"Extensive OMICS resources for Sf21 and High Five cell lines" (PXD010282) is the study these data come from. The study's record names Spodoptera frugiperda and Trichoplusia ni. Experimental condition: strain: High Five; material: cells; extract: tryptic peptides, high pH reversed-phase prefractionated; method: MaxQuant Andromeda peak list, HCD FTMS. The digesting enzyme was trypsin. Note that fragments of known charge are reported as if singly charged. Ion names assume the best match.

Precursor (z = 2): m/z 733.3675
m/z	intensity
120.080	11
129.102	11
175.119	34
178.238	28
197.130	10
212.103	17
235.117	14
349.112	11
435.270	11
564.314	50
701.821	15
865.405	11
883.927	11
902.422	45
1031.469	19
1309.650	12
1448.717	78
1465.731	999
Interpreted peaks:
175.119  y1
435.270  y3
564.314  y4
1309.650  y11
902.422  b8
1031.469  b9
1465.731  precursor
120.080  immonium F
Leading candidate: RSETALEDEFIR
Conf.: very likely
Calculated mass: 1464.7209 Da; Share of listed intensity explained: 85%; Bonds covered: 4 of 11; Precursor neutral mass: 1464.720 Da